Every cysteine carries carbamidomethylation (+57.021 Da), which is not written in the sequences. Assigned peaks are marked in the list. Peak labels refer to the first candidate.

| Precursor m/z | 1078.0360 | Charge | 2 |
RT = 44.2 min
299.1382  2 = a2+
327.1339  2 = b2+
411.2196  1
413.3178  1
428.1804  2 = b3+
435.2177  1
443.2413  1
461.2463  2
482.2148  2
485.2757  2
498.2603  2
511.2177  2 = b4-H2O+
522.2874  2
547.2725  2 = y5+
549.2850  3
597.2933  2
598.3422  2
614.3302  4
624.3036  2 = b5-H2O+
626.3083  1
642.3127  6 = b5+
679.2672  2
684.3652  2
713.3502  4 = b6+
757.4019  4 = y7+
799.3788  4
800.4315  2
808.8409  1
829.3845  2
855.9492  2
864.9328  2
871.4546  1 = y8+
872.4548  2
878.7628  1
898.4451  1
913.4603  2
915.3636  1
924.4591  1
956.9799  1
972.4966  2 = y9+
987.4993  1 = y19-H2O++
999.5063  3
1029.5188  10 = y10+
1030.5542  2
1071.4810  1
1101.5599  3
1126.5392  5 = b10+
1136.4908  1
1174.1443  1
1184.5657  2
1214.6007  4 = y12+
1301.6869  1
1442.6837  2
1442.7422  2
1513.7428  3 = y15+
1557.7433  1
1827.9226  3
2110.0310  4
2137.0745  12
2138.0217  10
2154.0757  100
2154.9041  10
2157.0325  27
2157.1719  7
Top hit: YYTTLADLNAGTNPISDPTK
Confidence: confident, 99%
Other candidates: none
Formula: C95H147N23O34
Calculated mass: 2154.0481 Da
Residues whose order the peaks leave open: T4-L5, D7-L8, N9-A10, P14-I15, S16-K20

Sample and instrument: The sample comes from Chryseobacterium nematophagum. Experimental condition: material: culture supernatant (secreted proteins); genotype: wild type; time: overnight culture; extract: TCA precipitation. Digestion of the proteins employed trypsin. Measurements were performed with timsTOF HT as the instrument.